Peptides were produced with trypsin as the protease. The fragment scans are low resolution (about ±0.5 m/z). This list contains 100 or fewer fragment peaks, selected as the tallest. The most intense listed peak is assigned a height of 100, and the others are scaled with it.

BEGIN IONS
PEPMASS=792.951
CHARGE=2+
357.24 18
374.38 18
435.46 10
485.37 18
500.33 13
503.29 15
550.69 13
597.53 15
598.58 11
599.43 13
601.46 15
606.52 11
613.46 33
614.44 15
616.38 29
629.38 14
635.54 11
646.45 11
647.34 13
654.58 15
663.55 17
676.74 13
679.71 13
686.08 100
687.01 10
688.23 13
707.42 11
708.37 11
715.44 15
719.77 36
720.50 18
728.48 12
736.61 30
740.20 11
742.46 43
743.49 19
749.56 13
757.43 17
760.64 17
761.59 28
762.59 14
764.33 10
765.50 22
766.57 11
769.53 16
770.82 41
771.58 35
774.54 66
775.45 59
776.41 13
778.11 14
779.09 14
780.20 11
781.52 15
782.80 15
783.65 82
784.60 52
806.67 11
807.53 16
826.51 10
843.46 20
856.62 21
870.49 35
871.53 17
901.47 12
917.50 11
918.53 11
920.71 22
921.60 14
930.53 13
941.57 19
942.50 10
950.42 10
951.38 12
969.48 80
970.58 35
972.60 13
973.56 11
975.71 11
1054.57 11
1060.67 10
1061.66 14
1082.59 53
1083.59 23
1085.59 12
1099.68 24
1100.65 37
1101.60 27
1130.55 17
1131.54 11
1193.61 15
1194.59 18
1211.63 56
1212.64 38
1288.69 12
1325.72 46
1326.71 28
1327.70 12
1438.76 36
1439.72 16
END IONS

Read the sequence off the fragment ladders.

Precursor (2+) at m/z 792.951: neutral mass 1583.887 Da.

Take water plus a proton (19.018) as the start and read the y series from the C-terminus:
y? 374.38: +355.36 = an open gap
y? 503.29: +128.91 = E
y? 616.38: +113.09 = L/I
y? 715.44: +99.06 = V
y? 843.46: +128.02 = K/Q
y? 972.60: +129.14 = E
y? 1085.59: +112.99 = L/I
Whole peptide (MH+) minus the last y ion: 499.30 = an open gap

b ladder, starting at 1.007 for a proton, read from the N-terminus:
b? 500.33: +499.32 = an open gap
b? 613.46: +113.13 = L/I
b? 742.46: +129.00 = E
b? 870.49: +128.03 = K/Q
b? 969.48: +98.99 = V
b? 1082.59: +113.11 = L/I
b? 1211.63: +129.04 = E
b? 1325.72: +114.09 = N
b? 1438.76: +113.04 = L/I
From the last b ion to the whole peptide (MH+, less water): 128.12 = K/Q

Partial sequence: [gap 499.32]LE(K/Q)VLENL(K/Q). L = Leu or Ile.

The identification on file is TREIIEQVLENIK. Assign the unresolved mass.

499.32 Da is TREI, whose residues add up to 499.275.
Whole peptide: calculated 1583.888 Da, measured 1583.887.

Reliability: firm, 99%
Peak annotations:
374.38 y3+ +NIK
503.29 y4+ +E
616.38 y5+ +L
715.44 y6+ +V
843.46 y7+ +Q
972.60 y8+ +E
1085.59 y9+ +I
500.33 b4+
613.46 b5+ +I
742.46 b6+ +E
870.49 b7+ +Q
969.48 b8+ +V
1082.59 b9+ +L
1211.63 b10+ +E
1325.72 b11+ +N
1438.76 b12+ +I
357.24 y3-NH3+
826.51 y7-NH3+
1193.61 b10-H2O+
783.65 precursor-H2O++
614.44 b5+ isotope
743.49 b6+ isotope
871.53 b7+ isotope
970.58 b8+ isotope
1083.59 b9+ isotope
1212.64 b10+ isotope
1326.71 b11+ isotope
1439.72 b12+ isotope